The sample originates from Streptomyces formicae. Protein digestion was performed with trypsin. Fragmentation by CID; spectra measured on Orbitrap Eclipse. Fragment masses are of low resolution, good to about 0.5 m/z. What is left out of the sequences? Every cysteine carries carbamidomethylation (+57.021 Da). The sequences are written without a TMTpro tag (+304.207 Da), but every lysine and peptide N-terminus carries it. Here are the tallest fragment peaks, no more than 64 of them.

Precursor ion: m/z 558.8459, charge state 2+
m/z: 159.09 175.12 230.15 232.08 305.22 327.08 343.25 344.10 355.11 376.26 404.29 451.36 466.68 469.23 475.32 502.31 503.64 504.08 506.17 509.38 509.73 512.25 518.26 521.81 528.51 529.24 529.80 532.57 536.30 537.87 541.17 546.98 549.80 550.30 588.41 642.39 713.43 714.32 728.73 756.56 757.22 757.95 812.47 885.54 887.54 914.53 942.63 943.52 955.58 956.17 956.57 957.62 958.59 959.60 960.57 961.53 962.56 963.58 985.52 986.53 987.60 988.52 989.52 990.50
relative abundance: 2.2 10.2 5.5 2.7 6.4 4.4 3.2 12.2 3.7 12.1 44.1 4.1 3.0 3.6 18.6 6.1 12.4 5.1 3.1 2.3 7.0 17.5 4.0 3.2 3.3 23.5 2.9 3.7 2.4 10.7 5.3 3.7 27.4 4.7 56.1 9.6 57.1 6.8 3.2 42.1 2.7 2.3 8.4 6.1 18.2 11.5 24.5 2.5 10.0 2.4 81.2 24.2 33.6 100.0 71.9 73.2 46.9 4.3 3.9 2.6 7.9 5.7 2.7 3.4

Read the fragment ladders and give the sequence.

Precursor m/z 558.8459, charge 2+, neutral mass 1115.677 Da.

Take water plus a proton (19.018) as the start and read the y series from the C-terminus:
y1 175.12: +156.10 = R
y ion 529.24: +354.12 = residues left unassigned
y ion 642.39: +113.15 = L/I
y ion 713.43: +71.04 = A
Spacing between the final y ion and MH+: 403.25 = V with the terminal +304.21

The b-ion series, read from the N-terminus, with a start of 1.007 (one proton):
b1 404.29: +403.28 = V with the terminal +304.21
b2 475.32: +71.03 = A
b3 588.41: +113.09 = L/I
b5 756.56: +168.15 = possibly A + P
b6 942.63: +186.07 = W
Last b ion to whole peptide (MH+, less water): 156.04 = R

That gives VAL<gap 168.15>WR; these steps do not settle the rest. L is written for L/I.

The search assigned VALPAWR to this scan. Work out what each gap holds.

- PA: calculated 168.090, observed 168.15
Its calculated mass is 1115.678 Da, and the precursor gives 1115.677.

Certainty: near certain, 99%
What each peak is: W immonium = 159.09 | y1+ = 175.12 | y2-H2O+ = 343.25 | y2-NH3+ = 344.10 | a1+ = 376.26 | b1+ = 404.29 | b2+ = 475.32 | y4-NH3+ = 512.25 | y4+ = 529.24 | precursor-H2O++ = 549.80 | b3+ = 588.41 | y5+ = 642.39 | y6+ = 713.43 | y6+ M+1 = 714.32 | b5+ = 756.56 | b6+ = 942.63 | b6+ M+1 = 943.52